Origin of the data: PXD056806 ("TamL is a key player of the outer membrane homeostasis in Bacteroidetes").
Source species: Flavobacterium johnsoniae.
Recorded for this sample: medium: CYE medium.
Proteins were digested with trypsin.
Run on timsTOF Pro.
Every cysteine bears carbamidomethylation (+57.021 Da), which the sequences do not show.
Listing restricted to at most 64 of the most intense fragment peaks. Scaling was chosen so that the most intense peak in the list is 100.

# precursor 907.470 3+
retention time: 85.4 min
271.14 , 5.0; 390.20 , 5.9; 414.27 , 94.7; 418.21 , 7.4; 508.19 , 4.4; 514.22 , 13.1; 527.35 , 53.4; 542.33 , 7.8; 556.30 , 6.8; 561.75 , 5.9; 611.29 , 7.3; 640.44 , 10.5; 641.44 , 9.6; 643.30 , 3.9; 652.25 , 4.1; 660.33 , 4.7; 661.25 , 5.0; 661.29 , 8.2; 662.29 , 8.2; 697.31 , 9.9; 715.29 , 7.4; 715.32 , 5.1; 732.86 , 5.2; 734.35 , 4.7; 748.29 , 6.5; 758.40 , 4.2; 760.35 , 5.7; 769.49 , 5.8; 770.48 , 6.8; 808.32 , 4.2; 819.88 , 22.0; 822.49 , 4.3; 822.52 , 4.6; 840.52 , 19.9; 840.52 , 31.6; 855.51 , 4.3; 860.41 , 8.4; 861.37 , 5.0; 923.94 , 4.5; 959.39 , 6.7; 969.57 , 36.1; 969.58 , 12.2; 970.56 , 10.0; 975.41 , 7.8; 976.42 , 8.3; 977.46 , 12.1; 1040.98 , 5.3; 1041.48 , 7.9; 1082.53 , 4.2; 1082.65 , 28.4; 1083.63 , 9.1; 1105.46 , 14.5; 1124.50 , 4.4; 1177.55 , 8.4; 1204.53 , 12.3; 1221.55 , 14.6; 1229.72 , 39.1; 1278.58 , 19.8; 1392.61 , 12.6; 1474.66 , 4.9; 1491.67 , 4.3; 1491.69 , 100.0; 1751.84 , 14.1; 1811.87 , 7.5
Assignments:
m/z 271.14: internal-VGN
m/z 414.27: y4
m/z 418.21: internal-NFVG
m/z 514.22: b5
m/z 527.35: y5
m/z 640.44: y6
m/z 661.29: b6
m/z 715.29: b7-NH3
m/z 822.52: y8-H2O
m/z 840.52: y8
m/z 861.37: b8
m/z 969.57: y9
m/z 975.41: b9
m/z 976.42: b9 isotope
m/z 1082.65: y10
m/z 1105.46: b10-NH3
m/z 1204.53: b11-NH3
m/z 1221.55: b11
m/z 1229.72: y11
m/z 1278.58: b12
m/z 1392.61: b13
m/z 1474.66: b14-NH3
m/z 1491.69: b14
m/z 1751.84: b16
Possible sequences:
- LGNNDFAENFVGNVFIEAELLPGLK (99%)
PTMs: none
Formula: C125H190N30O38
Theoretical neutral mass: 2719.3857 Da
Cleavages seen: 14 of 24
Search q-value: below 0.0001
Source protein: TonB-linked outer membrane protein, SusC/RagA family (SAMN05444388_101374, A0A1M5GE35)
Residues: 447-471
Residues the ladder does not order: L1-D5, A7-E8, F10-V11, A18-E19, P22-K25